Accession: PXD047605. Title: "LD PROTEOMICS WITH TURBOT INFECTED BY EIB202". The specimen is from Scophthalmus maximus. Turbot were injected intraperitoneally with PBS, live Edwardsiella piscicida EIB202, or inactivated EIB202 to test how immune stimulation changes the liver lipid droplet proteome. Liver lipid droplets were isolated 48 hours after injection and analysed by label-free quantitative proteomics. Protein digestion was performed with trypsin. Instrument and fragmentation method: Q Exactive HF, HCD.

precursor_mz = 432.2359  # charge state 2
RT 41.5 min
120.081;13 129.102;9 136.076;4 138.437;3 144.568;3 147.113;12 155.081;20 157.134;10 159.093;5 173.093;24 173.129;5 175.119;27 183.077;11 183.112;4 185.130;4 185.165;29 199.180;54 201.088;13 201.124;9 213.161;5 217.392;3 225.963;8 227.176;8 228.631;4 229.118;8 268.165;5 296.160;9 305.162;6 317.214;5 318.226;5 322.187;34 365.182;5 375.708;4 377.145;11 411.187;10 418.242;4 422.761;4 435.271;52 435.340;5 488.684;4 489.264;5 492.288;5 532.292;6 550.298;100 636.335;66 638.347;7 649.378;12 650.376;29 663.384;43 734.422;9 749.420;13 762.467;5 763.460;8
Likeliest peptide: EALDLFR (very strong, 99%)
Modifications: none
Molecular formula: C39H62N10O12
Calculated mass: 862.4549 Da
Precursor error: +2.8 ppm
Bonds covered: 6 of 6
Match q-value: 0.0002
Observed mass: 862.457 Da
Stretches of unproven order: none
Peaks accounted for: 120.081 = F immonium, 157.134 = int. AL-CO, 173.093 = a2, 175.119 = y1, 183.077 = b2-H2O, 185.130 = int. AL, 201.088 = b2, 201.124 = int. LD-CO, 229.118 = int. LD, 296.160 = b3-H2O, 305.162 = y2-NH3, 322.187 = y2, 411.187 = b4-H2O, 418.242 = y3-NH3, 435.271 = y3, 532.292 = y4-H2O, 550.298 = y4, 663.384 = y5, 734.422 = y6